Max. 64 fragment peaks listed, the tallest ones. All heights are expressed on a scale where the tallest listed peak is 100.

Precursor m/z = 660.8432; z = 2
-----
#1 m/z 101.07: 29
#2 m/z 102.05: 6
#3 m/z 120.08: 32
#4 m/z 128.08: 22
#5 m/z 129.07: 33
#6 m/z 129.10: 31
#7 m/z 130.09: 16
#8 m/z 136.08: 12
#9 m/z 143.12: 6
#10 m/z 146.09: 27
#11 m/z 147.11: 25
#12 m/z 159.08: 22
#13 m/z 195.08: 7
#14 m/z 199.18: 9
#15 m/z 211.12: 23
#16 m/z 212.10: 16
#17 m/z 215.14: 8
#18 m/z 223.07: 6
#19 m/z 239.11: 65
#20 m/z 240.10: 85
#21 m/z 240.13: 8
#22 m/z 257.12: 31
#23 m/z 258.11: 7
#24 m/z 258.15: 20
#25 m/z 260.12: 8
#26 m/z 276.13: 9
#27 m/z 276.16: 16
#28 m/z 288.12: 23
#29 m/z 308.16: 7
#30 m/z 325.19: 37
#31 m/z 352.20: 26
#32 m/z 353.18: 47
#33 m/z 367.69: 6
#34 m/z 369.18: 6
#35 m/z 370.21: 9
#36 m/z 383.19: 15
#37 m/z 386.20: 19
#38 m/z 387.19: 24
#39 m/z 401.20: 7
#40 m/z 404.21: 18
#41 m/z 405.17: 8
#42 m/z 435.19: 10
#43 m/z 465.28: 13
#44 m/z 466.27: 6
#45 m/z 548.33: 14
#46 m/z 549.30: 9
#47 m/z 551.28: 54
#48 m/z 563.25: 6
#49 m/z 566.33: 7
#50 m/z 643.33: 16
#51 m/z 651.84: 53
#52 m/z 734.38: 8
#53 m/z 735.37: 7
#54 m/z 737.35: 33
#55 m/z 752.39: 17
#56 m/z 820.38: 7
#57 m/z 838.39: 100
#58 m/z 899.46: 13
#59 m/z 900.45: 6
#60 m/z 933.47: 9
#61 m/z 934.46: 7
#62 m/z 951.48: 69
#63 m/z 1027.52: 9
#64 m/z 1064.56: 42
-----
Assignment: QQILTE(cam)FQEK
Estimated confidence: probable
Competing matches: none
Modified residues: carbamidomethylation on E6
Elemental formula: C58H93N15O20
Calculated mass: 1319.6721 Da
Precursor error: -0.2 ppm
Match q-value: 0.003
Observed mass: 1319.672 Da
Residues whose order the peaks leave open: none
Interpreted peaks:
147.11 → y1
276.16 → y2
404.21 → y3
551.28 → y4
737.35 → y5
369.18 → y5 2+
838.39 → y6
951.48 → y7
1064.56 → y8
257.12 → b2
370.21 → b3
129.10 → y1-H2O
130.09 → y1-NH3
258.15 → y2-H2O
386.20 → y3-H2O
387.19 → y3-NH3
820.38 → y6-H2O
933.47 → y7-H2O
934.46 → y7-NH3
239.11 → b2-H2O
240.10 → b2-NH3
352.20 → b3-H2O
353.18 → b3-NH3
465.28 → b4-H2O
466.27 → b4-NH3
566.33 → b5-H2O
752.39 → b6-H2O
899.46 → b7-H2O
900.45 → b7-NH3
1027.52 → b8-H2O
101.07 → a1
651.84 → precursor-H2O 2+
215.14 → internal LT
258.11 → internal QE
260.12 → internal TE(cam)-CO
288.12 → internal TE(cam)
383.19 → internal LTE(cam)-H2O
401.20 → internal LTE(cam)
405.17 → internal FQE
435.19 → internal TE(cam)F
563.25 → internal TE(cam)FQ
102.05 → imm(E)
120.08 → imm(F)

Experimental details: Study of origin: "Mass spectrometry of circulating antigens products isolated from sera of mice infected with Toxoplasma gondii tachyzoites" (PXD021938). Sample conditions: organism: Mus musculus infected with Toxoplasma gondii; material: serum; treatment: infection with T. gondii RH tachyzoites; time: 60 h post-infection; extract: immunoprecipitation with anti-ESA mouse serum, SDS-PAGE. The proteins had been digested by trypsin. Spectra from Q Exactive HF.